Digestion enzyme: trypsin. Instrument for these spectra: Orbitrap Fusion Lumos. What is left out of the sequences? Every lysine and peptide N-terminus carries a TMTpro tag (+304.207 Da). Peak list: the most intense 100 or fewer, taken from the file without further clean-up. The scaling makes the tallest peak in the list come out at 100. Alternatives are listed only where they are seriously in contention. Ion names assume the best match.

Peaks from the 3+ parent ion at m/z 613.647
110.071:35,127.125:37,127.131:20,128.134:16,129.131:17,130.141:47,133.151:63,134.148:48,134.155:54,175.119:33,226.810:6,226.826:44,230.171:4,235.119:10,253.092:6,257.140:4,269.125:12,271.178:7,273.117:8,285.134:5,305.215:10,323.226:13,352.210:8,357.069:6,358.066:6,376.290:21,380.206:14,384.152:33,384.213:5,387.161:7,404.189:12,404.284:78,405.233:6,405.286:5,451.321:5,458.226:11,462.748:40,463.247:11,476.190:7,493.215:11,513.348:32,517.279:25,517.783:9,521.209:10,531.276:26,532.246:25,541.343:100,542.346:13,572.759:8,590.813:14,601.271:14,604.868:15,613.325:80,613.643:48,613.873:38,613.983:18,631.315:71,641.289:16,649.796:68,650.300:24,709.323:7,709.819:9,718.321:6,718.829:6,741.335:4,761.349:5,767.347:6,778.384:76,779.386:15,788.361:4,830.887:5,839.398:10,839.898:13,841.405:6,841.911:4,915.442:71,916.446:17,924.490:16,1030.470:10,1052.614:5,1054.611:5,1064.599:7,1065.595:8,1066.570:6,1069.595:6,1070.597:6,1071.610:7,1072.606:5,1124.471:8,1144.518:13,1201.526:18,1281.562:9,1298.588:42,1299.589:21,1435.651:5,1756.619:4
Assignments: 175.119 (y1), 404.189 (y3), 532.246 (y4), 631.315 (y5), 778.384 (y6), 915.442 (y7), 458.226 (y7++), 1030.470 (y8), 1144.518 (y9), 572.759 (y9++), 1201.526 (y10), 601.271 (y10++), 1298.588 (y11), 649.796 (y11++), 1435.651 (y12), 718.321 (y12++), 404.284 (b1), 541.343 (b2), 271.178 (b2++), 405.233 (b5++), 924.490 (b6), 462.748 (b6++), 531.276 (b7++), 273.117 (y2-NH3), 387.161 (y3-NH3), 761.349 (y6-NH3), 1281.562 (y11-NH3), 641.289 (y11-NH3++), 709.323 (y12-H2O++), 709.819 (y12-NH3++), 376.290 (a1), 513.348 (a2), 613.643 (precursor+++), 235.119 (internal HP), 253.092 (internal DH), 257.140 (internal HF-CO), 269.125 (internal PGN), 285.134 (internal HF), 384.152 (internal PGND), 521.209 (internal PGNDH), 110.071 (imm(H)), 305.215 (whole tag), 127.125 (reporter ion), 127.131 (reporter ion), 128.134 (reporter ion), 129.131 (reporter ion), 130.141 (reporter ion), 133.151 (reporter ion), 134.148 (reporter ion), 134.155 (reporter ion), 405.286 (b1 13C), 463.247 (b6++ 13C), 542.346 (b2 13C), 613.983 (precursor+++ 13C), 650.300 (y11++ 13C), 718.829 (y12++ 13C), 779.386 (y6 13C), 916.446 (y7 13C), 1299.589 (y11 13C)
Matches:
#1 VHPGNDHFVQNDR - very high, 99%
Theoretical neutral mass: 1837.9144 Da
Precursor neutral mass: 1837.919 Da
Order not fixed by the main ion series: N11-D12